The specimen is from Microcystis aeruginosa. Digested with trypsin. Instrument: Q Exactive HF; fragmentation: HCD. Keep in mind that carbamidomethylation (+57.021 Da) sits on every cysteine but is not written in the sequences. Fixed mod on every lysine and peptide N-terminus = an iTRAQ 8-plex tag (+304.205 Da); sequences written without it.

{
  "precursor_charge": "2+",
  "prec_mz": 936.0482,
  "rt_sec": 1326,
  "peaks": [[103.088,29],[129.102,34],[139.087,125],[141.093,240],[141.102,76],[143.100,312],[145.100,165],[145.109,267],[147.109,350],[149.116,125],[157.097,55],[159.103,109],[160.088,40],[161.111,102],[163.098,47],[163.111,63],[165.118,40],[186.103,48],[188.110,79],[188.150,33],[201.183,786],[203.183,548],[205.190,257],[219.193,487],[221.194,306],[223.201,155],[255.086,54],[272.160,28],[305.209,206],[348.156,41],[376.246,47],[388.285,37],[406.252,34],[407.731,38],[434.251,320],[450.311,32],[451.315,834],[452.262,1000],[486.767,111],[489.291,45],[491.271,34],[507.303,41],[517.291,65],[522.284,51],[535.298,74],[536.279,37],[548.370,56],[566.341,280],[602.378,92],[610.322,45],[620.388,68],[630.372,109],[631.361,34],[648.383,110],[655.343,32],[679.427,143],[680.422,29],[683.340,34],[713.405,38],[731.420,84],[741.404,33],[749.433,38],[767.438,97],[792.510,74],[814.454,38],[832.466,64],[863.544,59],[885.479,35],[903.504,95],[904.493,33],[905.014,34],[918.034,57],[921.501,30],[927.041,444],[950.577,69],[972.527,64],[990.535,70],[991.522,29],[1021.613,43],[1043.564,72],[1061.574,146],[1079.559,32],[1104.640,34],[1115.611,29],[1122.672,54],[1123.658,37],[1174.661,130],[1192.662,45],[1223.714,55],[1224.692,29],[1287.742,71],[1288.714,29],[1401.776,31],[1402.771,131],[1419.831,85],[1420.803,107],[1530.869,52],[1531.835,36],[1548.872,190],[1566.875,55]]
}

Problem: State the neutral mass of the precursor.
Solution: 1870.082 Da, which is the difference m/z − 1.00728 multiplied by 2.

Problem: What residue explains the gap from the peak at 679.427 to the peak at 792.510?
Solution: With a residue mass of 113.084, leucine or isoleucine (L/I) matches the gap of 113.083.

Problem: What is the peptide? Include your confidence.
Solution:
- ETLTTASALIDK (99%)

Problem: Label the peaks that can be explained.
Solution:
int(SAL)	272.16
tag ion	305.21
a1	406.25
b1	434.25
y1	451.32
a2	507.30
b2-H2O	517.29
b2	535.30
y2	566.34
a3	620.39
b3-H2O	630.37
b3	648.38
y3	679.43
b4-H2O	731.42
b4	749.43
y4	792.51
b5-H2O	832.47
y5	863.54
b6-H2O	903.50
b6	921.50
precursor-H2O++	927.04
y6	950.58
b7-H2O	990.54
y7	1021.61
b8-H2O	1061.57
y8-H2O	1104.64
y8	1122.67
b9-H2O	1174.66
b9	1192.66
y9	1223.71
b10-H2O	1287.74
b11-H2O	1402.77
y11-H2O	1419.83
y11-NH3	1420.80

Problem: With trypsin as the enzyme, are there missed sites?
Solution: No missed cleavages.

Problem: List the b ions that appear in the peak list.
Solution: b1, b2, b3, b4, b6 and b9.